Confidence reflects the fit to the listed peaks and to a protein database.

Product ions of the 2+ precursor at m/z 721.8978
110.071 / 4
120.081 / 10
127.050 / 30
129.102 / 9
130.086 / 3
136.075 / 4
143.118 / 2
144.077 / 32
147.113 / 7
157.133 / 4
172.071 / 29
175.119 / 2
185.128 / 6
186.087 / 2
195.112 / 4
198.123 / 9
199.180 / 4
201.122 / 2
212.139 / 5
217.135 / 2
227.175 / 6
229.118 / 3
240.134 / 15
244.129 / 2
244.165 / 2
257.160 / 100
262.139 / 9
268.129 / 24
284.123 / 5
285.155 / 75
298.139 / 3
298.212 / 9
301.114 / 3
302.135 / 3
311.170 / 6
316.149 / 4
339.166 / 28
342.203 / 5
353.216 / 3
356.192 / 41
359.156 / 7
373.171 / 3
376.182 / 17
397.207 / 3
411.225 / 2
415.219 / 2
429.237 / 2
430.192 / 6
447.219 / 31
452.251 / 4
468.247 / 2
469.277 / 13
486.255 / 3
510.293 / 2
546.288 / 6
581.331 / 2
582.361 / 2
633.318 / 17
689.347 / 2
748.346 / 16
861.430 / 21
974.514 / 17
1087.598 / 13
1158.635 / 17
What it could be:
  [+57.0215]-NLALLLDSVANDK (more likely than not)
Observed mass: 1441.781 Da
Peak labels: {"147.113": "y1", "262.139": "y2", "376.182": "y3", "447.219": "y4", "546.288": "y5", "633.318": "y6", "748.346": "y7", "861.430": "y8", "974.514": "y9", "1087.598": "y10", "1158.635": "y11", "172.071": "b1", "285.155": "b2", "356.192": "b3", "469.277": "b4", "582.361": "b5", "129.102": "y1-H2O", "130.086": "y1-NH3", "244.129": "y2-H2O", "359.156": "y3-NH3", "430.192": "y4-NH3", "268.129": "b2-NH3", "339.166": "b3-NH3", "452.251": "b4-NH3", "144.077": "a1", "257.160": "a2", "157.133": "int(LA-CO)", "185.128": "int(LA)", "186.087": "int(AN)", "199.180": "int(LL-CO)", "201.122": "int(LD-CO)", "227.175": "int(LL)", "229.118": "int(LD)", "284.123": "int(DSV-H2O)", "298.139": "int(LDS-H2O)", "298.212": "int(LAL)", "301.114": "int(AND)", "302.135": "int(DSV)", "316.149": "int(LDS)", "342.203": "int(LLD)", "373.171": "int(DSVA)", "415.219": "int(LDSV)", "429.237": "int(LLDS)"}

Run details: Sample source (organism): Escherichia coli. Digestion was done with trypsin. MS2 spectra: HCD, acquired on Q Exactive.